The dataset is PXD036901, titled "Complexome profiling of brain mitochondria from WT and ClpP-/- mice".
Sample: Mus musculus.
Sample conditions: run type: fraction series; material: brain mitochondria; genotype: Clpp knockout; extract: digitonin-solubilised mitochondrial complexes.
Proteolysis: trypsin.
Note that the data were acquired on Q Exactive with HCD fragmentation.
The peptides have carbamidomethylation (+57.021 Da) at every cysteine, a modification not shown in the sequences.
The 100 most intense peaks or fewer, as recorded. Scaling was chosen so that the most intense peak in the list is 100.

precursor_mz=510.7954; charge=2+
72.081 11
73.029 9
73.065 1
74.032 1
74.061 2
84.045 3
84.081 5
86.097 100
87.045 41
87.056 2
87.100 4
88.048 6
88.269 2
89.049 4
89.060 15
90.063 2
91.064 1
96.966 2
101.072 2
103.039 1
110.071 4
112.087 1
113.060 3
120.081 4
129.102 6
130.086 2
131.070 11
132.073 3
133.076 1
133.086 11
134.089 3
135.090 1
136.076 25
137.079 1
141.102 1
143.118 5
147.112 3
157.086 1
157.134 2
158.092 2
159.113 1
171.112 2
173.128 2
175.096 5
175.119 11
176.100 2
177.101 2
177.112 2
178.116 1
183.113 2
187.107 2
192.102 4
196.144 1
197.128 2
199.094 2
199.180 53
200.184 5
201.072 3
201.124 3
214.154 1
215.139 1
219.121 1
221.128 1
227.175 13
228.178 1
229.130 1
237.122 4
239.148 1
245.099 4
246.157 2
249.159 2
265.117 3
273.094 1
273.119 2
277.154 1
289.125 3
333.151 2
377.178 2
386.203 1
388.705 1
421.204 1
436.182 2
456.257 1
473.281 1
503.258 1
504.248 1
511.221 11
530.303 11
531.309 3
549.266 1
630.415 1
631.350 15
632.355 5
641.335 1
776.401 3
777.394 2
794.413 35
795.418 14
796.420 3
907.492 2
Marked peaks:
* 74.061 = immonium T
* 86.097 = immonium L/I
* 87.056 = immonium N
* 87.100 = immonium L/I M+1
* 112.087 = immonium R-NH3
* 136.076 = immonium Y
* 137.079 = immonium Y M+1
* 158.092 = y1-NH3
* 175.119 = y1
* 199.180 = a2
* 200.184 = a2 M+1
* 227.175 = b2
* 228.178 = b2 M+1
* 229.130 = y2-NH3
* 237.122 = internal YT-CO
* 246.157 = y2
* 249.159 = internal IY-CO
* 265.117 = internal YT
* 273.119 = internal TGN
* 277.154 = internal IY
* 386.203 = internal TGNL
* 388.705 = y7-H2O^2
* 436.182 = internal YTGN
* 456.257 = y4-NH3
* 473.281 = y4
* 530.303 = y5
* 531.309 = y5 M+1
* 631.350 = y6
* 632.355 = y6 M+1
* 776.401 = y7-H2O
* 777.394 = y7-NH3
* 794.413 = y7
* 795.418 = y7 M+1
* 796.420 = y7 M+2
* 907.492 = y8
Call: LIYTGNLAR
Estimated probability: 0.99
Modifications: none
Formula: C46H77N13O13
Precursor error: -0.1 ppm
Share of listed intensity explained: 59%
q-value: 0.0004
Source protein: Transmembrane protein 70, mitochondrial (Tmem70, Q921N7)
Measured neutral mass: 1019.576 Da